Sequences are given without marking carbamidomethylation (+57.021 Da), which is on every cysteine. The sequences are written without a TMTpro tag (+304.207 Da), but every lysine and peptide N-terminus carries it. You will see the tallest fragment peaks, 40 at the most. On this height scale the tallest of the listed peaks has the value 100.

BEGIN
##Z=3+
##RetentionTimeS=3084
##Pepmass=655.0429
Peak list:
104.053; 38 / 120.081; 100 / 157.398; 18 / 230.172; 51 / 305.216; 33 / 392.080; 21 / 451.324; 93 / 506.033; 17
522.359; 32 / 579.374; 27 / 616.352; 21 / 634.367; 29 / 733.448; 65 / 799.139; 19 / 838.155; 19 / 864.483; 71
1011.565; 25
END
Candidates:
- ELSVMFIETSAK | firm
Chemical formula: C76[13C]14H149N15[15N]4O26S; Monoisotopic mass: 1962.0993 Da; Error: +3.9 ppm; Intensity explained: 75%; Bond coverage: 6 of 11; Source protein: Ras-related protein Rab-6B (Rab6b, P61294); Protein positions: 147-158; Protein's organism: Mus musculus; Neutral mass: 1962.107 Da; Stretches of unproven order: E1-S3, I7-S10
Explained peaks:
  104.05 imm. M
  120.08 imm. F
  305.22 intact tag
  451.32 y1
  522.36 y2
  616.35 b3-H2O
  634.37 b3
  733.45 b4
  864.48 b5
  1011.57 b6

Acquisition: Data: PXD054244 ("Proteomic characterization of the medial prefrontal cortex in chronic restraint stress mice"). Material from Mus musculus was analysed. The sample: material: medial prefrontal cortex. Enzyme used for proteolysis: trypsin. The experiment used Orbitrap Fusion Lumos as its mass spectrometer.